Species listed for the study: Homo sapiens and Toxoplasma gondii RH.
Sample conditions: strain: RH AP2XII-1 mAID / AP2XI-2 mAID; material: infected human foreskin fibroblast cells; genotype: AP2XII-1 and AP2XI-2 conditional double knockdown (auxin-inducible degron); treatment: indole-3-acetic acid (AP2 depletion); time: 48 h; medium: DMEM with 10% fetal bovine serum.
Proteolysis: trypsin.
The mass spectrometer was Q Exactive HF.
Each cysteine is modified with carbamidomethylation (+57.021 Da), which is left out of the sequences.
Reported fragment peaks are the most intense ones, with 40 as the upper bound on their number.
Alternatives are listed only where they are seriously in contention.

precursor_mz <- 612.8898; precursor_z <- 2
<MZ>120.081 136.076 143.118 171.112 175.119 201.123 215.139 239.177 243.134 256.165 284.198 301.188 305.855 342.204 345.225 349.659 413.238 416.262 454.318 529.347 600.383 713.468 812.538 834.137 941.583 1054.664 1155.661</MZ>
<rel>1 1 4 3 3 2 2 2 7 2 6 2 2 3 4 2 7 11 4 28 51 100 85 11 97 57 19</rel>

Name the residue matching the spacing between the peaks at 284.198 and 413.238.
Between the peaks lies a gap of 129.040, matching glutamate (E), for which the residue mass is 129.043.

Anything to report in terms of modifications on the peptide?
Nope.

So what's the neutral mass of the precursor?
Neutral mass = 2 × (m/z − 1.00728) = 1223.765 Da.

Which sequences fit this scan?
  GILEVLALAVAR (confidence 99%)

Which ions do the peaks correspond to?
143.118  a2
171.112  b2
175.119  y1
215.139  int. LE-28
243.134  int. LE
256.165  int. ALA
284.198  b3
342.204  int. LEV
345.225  y3
413.238  b4
416.262  y4
529.347  y5
600.383  y6
713.468  y7
812.538  y8
941.583  y9
1054.664  y10

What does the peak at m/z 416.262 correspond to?
It is y4 at m/z 416.262: the last 4 residues (AVAR), charge 1+.

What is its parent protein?
Sec7 domain-containing protein (BN1205_023560, B6KJR6, Toxoplasma gondii), residues 1016 to 1027.

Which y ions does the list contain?
y1, y3, y4, y5, y6, y7, y8, y9 and y10.